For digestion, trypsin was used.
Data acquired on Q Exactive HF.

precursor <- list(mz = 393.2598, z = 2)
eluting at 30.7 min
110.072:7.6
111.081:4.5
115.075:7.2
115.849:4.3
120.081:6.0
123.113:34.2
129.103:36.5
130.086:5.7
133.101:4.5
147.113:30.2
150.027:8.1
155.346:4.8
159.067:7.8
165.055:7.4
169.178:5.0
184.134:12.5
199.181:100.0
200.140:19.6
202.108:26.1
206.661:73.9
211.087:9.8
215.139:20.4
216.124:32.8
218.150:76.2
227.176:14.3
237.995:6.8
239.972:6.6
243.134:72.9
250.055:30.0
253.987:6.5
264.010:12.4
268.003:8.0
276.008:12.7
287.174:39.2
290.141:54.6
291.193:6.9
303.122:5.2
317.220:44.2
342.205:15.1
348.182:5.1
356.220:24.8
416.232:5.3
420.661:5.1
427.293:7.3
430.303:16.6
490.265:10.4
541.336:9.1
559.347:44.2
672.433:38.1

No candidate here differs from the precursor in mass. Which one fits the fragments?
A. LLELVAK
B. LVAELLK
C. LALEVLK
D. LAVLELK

A
Number of matched b and y ions: 8 for A, 2 for B, 2 for C and 2 for D.

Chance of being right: 99%
Fragment matches: 147.113 (y1), 218.150 (y2), 317.220 (y3), 430.303 (y4), 559.347 (y5), 672.433 (y6), 227.176 (b2), 356.220 (b3), 129.103 (y1-H2O), 130.086 (y1-NH3), 200.140 (y2-H2O), 541.336 (y5-H2O), 199.181 (a2), 342.205 (int(ELV))